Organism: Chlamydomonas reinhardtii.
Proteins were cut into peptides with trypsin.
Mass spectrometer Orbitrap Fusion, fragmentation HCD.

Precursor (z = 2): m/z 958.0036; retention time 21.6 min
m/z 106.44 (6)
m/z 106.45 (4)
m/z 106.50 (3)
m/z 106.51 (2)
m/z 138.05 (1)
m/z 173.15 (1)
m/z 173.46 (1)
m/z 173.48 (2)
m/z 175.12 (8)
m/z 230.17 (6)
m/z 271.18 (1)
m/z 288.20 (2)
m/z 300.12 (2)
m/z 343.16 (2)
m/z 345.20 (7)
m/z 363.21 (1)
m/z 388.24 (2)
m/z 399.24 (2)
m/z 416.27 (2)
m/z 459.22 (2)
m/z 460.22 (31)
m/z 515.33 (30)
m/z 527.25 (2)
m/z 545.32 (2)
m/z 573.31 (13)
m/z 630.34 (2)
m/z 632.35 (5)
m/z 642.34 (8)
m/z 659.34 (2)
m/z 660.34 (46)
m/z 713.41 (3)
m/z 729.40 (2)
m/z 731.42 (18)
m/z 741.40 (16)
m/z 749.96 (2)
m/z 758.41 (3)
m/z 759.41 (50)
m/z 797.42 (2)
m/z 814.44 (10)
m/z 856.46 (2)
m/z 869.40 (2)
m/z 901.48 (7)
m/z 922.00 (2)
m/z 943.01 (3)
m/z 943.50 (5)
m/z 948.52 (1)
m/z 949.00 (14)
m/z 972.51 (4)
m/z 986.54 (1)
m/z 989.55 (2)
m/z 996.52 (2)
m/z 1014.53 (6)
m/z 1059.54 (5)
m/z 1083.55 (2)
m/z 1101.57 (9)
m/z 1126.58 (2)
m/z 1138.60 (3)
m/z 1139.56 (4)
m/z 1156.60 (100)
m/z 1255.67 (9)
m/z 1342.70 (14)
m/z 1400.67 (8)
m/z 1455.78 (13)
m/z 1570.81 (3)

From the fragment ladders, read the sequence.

Precursor at m/z 958.0036 and 2+, hence neutral mass 1913.993 Da.

y ladder (C-terminus first), start = water + proton (19.018):
y1 175.12: +156.10 = R
y2 288.20: +113.08 = L/I
y3 416.27: +128.07 = Q
y4 515.33: +99.06 = V
y? 814.44: +299.11 = a gap, not read here
y? 901.48: +87.04 = S
y? 972.51: +71.03 = A
y? 1059.54: +87.03 = S
y? 1156.60: +97.06 = P
y? 1255.67: +99.07 = V
y? 1342.70: +87.03 = S
y? 1455.78: +113.08 = L/I
y? 1570.81: +115.03 = D
Difference between MH+ and the last y ion: 344.19 = D with the terminal +229.16

b ladder, read from the N-terminal end, beginning with a proton (1.007):
b1 345.20: +344.19 = D with the terminal +229.16
b2 460.22: +115.02 = D
b3 573.31: +113.09 = L/I
b4 660.34: +87.03 = S
b5 759.41: +99.07 = V
b6 856.46: +97.05 = P
b7 943.50: +87.04 = S
b8 1014.53: +71.03 = A
b9 1101.57: +87.04 = S
b? 1400.67: +299.10 = a gap, not read here

Together the steps give [+229.1629]-DDLSVPSAS[299.10]VQLR, with each open stretch written as its mass. Read L as L or I.

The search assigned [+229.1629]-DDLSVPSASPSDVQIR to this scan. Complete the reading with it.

PSD accounts for the 299.10 gap (calc. 299.112).
The whole peptide comes to 1913.990 Da, against 1913.993 measured.

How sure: confident
Identified fragments: 1156.60 y11; 759.41 b5; 660.34 b4; 460.22 b2; 515.33 y4; 731.42 a5; 741.40 b5-H2O; 949.00 p-H2O²⁺; 1342.70 y13; 1455.78 y14; 573.31 b3; 814.44 y7; 1255.67 y12; 1101.57 b9; 175.12 y1; 1400.67 b12; 345.20 b1; 901.48 y8; 230.17 cleaved tag; 1014.53 b8; 943.50 b7; 1059.54 y10; 632.35 a4; 1139.56 y11-NH3; 972.51 y9; 1138.60 y11-H2O; 1570.81 y15; 545.32 a3; 797.42 y7-NH3; 1083.55 b9-H2O; 416.27 y3; 300.12 int PSD; 527.25 int PSDVQ; 996.52 b8-H2O; 399.24 y3-NH3; 343.16 int DVQ; 856.46 b6; 288.20 y2; 271.18 y2-NH3; 986.54 a8